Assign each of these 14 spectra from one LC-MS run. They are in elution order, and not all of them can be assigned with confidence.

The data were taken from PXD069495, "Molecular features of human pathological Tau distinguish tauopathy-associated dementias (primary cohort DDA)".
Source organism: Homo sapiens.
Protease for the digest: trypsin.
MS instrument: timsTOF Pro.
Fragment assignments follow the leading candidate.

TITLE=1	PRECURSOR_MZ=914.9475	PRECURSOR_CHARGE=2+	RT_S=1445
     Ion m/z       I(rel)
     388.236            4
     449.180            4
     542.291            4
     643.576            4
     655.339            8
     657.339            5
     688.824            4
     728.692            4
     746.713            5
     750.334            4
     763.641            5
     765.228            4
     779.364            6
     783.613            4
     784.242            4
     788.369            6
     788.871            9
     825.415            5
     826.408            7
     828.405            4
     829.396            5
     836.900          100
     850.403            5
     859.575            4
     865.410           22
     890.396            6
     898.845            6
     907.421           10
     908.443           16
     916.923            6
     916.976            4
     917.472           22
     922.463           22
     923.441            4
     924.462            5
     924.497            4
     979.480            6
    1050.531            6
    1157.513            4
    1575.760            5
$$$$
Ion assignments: 542.29 y(6), 655.34 y(7), 825.42 y(9), 922.46 y(10), 979.48 y(11), 1050.53 y(12), 1575.76 y(18), 788.37 y(18)++, 836.90 y(19)++, 865.41 y(20)++, 779.36 b(9), 850.40 b(10), 907.42 b(11), 890.40 b(11)-NH3, 1157.51 b(14)-NH3, 788.87 y(18)++ isotope
Best candidate: VGPP[+15.9949]GPSGNAGPP[+15.9949]GP[+15.9949]P[+15.9949]GPAGK
Confidence: 25%
Alternative assignments: VGPP[+15.9949]GPSGNAGPP[+15.9949]GPP[+15.9949]GP[+15.9949]AGK, probability 10%
The fragments leave the site open.

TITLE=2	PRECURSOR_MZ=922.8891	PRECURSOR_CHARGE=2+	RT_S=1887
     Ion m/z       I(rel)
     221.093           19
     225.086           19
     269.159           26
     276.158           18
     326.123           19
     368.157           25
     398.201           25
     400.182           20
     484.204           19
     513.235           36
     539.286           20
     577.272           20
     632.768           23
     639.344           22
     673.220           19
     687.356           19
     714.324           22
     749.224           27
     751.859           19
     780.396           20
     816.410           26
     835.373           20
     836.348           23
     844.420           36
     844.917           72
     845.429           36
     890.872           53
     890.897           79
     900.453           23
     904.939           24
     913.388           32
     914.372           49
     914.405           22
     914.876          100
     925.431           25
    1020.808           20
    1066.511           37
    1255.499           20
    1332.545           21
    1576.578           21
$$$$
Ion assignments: nothing assigned
Best candidate: unassigned

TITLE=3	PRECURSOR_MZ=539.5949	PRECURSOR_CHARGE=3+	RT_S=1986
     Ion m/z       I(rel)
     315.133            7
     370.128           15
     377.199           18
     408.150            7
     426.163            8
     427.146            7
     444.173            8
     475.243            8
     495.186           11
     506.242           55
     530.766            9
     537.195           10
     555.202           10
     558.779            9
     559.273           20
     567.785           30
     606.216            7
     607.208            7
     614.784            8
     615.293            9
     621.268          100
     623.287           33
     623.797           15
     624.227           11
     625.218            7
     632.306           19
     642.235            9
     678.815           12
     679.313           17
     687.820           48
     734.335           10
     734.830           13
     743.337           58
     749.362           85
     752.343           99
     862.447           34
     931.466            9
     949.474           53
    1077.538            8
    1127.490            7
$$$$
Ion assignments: 377.20 y(3), 506.24 y(4), 621.27 y(5), 749.36 y(6), 862.45 y(7), 949.47 y(8), 475.24 y(8)++, 1077.54 y(9), 567.79 y(10)++, 632.31 y(11)++, 687.82 y(12)++, 752.34 y(13)++, 931.47 y(8)-H2O, 530.77 y(9)-NH3++, 558.78 y(10)-H2O++, 559.27 y(10)-NH3++, 623.80 y(11)-NH3++, 678.82 y(12)-H2O++, 679.31 y(12)-NH3++, 743.34 y(13)-H2O++, 315.13 int. EGQ, 370.13 int. EE[-18.0106]E, 426.16 int. E[-18.0106]EGQ, 427.15 int. EE[-18.0106]EG
Best candidate: LEE[-18.0106]EGQSLKDEMAR
Confidence: 85%
PTMs: dehydration on E3; Chemical formula: C66H109N19O26S; Taxon: Homo sapiens

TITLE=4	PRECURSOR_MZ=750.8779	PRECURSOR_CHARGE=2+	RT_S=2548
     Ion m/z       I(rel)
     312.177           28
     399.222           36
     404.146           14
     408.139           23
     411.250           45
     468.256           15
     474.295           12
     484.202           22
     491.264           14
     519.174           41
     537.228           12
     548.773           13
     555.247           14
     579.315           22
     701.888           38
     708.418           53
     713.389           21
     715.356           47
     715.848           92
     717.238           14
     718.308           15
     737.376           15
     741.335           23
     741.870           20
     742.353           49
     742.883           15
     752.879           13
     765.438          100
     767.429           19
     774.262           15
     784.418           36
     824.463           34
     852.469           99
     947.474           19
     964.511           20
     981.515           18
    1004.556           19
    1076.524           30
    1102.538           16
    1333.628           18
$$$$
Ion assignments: 474.30 y(4), 964.51 y(8), 715.36 y(13)++, 537.23 b(6), 713.39 y(6)-NH3, 784.42 y(7)-NH3, 947.47 y(8)-NH3, 1076.52 y(9)-NH3, 741.87 p-H2O++, 742.35 p-NH3++, 404.15 int. E[-18.0106]EY
Best candidate: APGAE[-18.0106]EYAQQDVLK
Confidence: 25%
Alternative assignments: APGAEE[-18.0106]YAQQDVLK, probability 10%
The fragments leave the site open.

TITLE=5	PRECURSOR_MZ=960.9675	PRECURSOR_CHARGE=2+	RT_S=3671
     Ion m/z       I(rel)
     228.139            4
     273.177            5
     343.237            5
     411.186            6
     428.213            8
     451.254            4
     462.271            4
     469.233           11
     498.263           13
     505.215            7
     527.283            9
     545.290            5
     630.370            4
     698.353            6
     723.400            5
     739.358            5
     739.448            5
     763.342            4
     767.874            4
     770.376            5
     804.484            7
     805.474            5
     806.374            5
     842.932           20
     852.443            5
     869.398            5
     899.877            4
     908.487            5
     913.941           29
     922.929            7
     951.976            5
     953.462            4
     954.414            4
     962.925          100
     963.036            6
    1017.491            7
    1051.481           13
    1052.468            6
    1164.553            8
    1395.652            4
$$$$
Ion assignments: 505.22 y(4), 806.37 y(7), 1051.48 y(10), 1164.55 y(11), 228.14 b(2), 428.21 b(4), 527.28 b(5), 411.19 b(4)-NH3, 739.36 b(7)-H2O, 852.44 b(8)-H2O, 951.98 p-H2O++
Best candidate: NLEAVETLGSTSTIC[+71.0371]S[-18.0106]DK
Confidence: 15%
Alternative assignments: NLEAVETLGSTSTIC[+71.0371]SD[-18.0106]K, probability 15%
The fragments leave the site open.

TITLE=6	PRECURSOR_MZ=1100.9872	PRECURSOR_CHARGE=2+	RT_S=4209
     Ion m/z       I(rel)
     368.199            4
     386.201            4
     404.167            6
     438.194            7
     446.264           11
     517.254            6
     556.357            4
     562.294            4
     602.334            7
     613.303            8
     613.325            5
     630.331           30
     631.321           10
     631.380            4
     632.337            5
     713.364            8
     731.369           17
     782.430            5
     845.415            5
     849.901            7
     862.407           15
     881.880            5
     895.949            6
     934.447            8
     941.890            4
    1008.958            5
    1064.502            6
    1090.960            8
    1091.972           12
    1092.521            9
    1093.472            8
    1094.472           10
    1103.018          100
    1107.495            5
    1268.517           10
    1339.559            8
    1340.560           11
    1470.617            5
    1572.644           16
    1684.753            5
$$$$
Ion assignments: 446.26 y(4), 1094.47 y(10), 1268.52 y(11), 1339.56 y(12), 1470.62 y(13), 1684.75 y(15), 404.17 b(4), 517.25 b(5), 630.33 b(6), 731.37 b(7), 862.41 b(8), 1107.50 b(10), 613.30 b(6)-NH3, 713.36 b(7)-H2O, 602.33 a(6), 1091.97 p-H2O++, 1340.56 y(12) isotope
Best candidate: GMSQLITMAC[+71.0371]GSC[+71.0371]SNEN[+0.9840]ALK
Confidence: 75%
Alternative assignments: GMSQLITMAC[+71.0371]GSC[+71.0371]SN[+0.9840]ENALK, probability 10%
The fragments leave the site open.
Taxon: Homo sapiens

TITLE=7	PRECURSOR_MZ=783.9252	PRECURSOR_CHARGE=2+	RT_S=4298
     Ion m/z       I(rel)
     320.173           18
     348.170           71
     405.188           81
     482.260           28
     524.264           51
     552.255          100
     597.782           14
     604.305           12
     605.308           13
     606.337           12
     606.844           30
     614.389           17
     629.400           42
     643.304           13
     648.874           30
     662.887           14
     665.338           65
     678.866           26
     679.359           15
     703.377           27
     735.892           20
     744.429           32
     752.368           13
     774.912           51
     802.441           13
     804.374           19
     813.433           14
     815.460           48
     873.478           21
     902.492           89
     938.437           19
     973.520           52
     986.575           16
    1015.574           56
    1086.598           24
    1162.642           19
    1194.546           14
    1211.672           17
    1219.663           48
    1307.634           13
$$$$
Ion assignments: 629.40 y(5), 744.43 y(6), 815.46 y(7), 902.49 y(8), 1015.57 y(9), 1162.64 y(10), 1219.66 y(11), 678.87 y(12)++, 348.17 b(3), 405.19 b(4), 552.26 b(5), 665.34 b(6), 752.37 b(7), 938.44 b(9), 1194.55 b(11), 597.78 b(11)++, 1307.63 b(12), 320.17 a(3), 524.26 a(5), 774.91 p-H2O++
Best candidate: IN[-17.0265]HGFLSADQQLIK
Confidence: 65%

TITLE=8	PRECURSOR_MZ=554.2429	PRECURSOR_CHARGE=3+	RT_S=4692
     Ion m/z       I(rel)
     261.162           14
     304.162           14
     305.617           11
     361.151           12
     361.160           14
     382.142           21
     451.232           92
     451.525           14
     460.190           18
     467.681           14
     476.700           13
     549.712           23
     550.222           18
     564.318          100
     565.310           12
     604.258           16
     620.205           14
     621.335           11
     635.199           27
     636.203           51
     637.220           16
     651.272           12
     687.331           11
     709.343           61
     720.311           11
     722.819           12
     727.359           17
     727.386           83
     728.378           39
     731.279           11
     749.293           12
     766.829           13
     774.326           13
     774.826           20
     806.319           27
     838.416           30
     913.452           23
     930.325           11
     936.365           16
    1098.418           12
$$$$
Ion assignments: nothing assigned
Best candidate: none found

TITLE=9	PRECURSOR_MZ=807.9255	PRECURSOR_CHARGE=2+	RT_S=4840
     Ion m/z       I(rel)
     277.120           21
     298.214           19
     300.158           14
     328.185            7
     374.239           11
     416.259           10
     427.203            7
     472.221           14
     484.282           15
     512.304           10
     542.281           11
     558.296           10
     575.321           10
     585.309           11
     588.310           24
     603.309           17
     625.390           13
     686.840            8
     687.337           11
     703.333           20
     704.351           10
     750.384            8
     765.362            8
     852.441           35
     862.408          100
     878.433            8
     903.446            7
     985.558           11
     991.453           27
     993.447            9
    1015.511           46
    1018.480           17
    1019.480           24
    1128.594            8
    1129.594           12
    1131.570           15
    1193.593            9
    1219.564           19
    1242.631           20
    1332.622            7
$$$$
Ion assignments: 416.26 y(4), 588.31 y(6), 703.33 y(7), 903.45 y(9), 1018.48 y(10), 1131.57 y(11), 484.28 b(5)
Best candidate: LAVEALS[+27.9949]SLDGDLAGR
Confidence: 35%

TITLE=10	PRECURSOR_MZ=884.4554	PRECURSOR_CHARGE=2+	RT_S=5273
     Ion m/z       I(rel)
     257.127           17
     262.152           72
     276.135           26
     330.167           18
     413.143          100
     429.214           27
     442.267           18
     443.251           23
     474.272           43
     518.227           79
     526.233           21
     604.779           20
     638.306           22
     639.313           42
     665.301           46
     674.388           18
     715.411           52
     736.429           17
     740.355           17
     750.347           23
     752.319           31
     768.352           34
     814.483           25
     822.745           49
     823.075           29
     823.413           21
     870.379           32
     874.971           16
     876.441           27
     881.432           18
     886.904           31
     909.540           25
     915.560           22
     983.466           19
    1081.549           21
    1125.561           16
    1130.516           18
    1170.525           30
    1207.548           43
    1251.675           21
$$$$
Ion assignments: 474.27 y(4), 715.41 y(6), 814.48 y(7), 518.23 b(5), 665.30 b(6), 752.32 b(7), 257.13 b(2)-H2O, 442.27 int. TVIQ
Best candidate: [+26.0157]-FTAGDFSTTVIQNVNK
Confidence: 40%

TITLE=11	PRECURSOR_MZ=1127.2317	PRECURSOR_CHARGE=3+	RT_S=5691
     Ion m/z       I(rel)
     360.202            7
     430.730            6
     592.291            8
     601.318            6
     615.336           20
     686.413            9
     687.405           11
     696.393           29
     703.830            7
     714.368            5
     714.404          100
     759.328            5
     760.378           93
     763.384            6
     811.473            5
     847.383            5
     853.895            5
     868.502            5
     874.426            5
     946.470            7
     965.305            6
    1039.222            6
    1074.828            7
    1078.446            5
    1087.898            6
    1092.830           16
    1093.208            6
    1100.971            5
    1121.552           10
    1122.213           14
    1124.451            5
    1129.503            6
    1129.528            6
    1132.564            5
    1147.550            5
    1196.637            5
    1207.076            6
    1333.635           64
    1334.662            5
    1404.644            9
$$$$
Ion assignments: 360.20 y(3), 592.29 y(5), 760.38 y(7), 946.47 y(9), 1404.64 y(13), 1333.64 y(26)++, 615.34 b(6), 714.40 b(7), 1132.56 y(22)-H2O++, 696.39 b(7)-H2O, 686.41 a(7), 1121.55 p-NH3+++
Best candidate: ATLTDLVPGTEYGVGISAVMN[+0.9840]SQQSVPATMNAR
Confidence: 35%
Alternative assignments: ATLTDLVPGTEYGVGISAVMNSQQ[+0.9840]SVPATMNAR, probability 10%; ATLTDLVPGTEYGVGISAVMNSQ[+0.9840]QSVPATMNAR, probability 10%
The fragments leave the site open.

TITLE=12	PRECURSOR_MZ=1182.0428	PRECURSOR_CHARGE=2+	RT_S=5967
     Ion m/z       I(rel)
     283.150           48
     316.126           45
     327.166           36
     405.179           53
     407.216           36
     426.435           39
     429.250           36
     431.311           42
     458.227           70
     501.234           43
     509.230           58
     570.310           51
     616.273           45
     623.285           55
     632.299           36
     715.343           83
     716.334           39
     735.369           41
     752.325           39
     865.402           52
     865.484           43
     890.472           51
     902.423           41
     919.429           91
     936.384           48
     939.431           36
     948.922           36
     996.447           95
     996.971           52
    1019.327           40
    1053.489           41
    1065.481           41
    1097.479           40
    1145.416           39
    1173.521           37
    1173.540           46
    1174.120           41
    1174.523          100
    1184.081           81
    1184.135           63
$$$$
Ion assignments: 623.29 y(4), 752.33 y(5), 865.40 y(6), 1065.48 y(8), 996.45 y(15)++, 632.30 b(6), 919.43 b(8), 715.34 b(7)-H2O, 716.33 b(7)-NH3, 1173.52 p-NH3++
Best candidate: VASNPYTWFTMEALEETW[+31.9898]R
Confidence: 35%

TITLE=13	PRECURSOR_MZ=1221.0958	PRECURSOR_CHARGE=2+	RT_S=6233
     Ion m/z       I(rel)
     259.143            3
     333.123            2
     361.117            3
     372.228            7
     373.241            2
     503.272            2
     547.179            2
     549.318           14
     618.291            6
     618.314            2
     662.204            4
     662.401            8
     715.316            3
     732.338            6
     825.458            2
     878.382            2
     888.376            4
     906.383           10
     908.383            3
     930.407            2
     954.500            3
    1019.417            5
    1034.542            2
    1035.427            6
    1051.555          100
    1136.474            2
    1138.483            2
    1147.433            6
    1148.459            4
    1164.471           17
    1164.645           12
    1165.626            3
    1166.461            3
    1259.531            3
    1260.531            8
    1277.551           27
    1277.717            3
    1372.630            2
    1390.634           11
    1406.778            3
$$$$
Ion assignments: nothing assigned
Best candidate: not identified

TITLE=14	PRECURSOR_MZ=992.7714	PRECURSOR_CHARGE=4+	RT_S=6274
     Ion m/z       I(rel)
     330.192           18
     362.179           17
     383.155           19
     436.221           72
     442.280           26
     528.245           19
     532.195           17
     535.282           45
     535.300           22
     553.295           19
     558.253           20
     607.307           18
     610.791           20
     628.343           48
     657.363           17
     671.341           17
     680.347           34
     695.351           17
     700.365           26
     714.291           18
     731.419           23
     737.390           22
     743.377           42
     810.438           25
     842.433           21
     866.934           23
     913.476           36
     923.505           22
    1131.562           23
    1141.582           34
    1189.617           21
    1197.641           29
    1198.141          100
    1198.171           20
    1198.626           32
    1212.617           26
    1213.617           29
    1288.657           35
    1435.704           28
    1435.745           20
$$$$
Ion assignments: 1213.62 y(10), 607.31 y(10)++, 737.39 y(12)++, 1197.64 y(21)++, 362.18 b(3), 1131.56 b(10)
Best candidate: FVDVLGLEEESLGSVPAPAC[+71.0371]ALLLLFPLTAQHEN[+0.9840]FR
Confidence: 20%
Alternative assignments: FVDVLGLEEESLGSVPAPAC[+71.0371]ALLLLFPLTAQ[+0.9840]HENFR, probability 10%
The fragments leave the site open.